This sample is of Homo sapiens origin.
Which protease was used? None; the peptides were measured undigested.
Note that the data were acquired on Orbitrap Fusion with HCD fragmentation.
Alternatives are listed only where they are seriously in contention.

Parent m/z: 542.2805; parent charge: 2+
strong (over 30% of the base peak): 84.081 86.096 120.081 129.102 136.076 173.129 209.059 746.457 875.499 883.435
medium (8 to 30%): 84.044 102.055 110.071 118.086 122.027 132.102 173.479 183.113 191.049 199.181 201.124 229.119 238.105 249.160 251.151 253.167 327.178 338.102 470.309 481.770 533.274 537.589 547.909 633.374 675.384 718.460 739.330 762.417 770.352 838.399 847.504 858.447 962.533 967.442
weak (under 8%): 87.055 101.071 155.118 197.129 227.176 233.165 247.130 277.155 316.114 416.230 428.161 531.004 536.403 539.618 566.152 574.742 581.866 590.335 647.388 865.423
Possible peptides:
1. SILRYLESC (confident, 99%)
Calculated monoisotopic mass: 1082.5430 Da; Matched intensity: 61%; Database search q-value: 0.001; Taxon: Homo sapiens; Observed mass: 1082.546 Da; Stretches of unproven order: S1-I2
Fragment annotation: 84.044 -> imm. E-H2O, 86.096 -> imm. L/I, 102.055 -> imm. E, 122.027 -> y1, 136.076 -> imm. Y, 173.129 -> a2, 183.113 -> b2-H2O, 191.049 -> y2-H2O, 199.181 -> internal-IL-CO, 201.124 -> b2, 209.059 -> y2, 227.176 -> internal-IL, 249.160 -> internal-YL-CO, 277.155 -> internal-YL, 338.102 -> y3, 470.309 -> b4, 481.770 -> b8++, 533.274 -> precursor-H2O++, 633.374 -> b5, 718.460 -> a6, 746.457 -> b6, 770.352 -> y6, 847.504 -> a7, 865.423 -> y7-H2O, 875.499 -> b7, 883.435 -> y7, 962.533 -> b8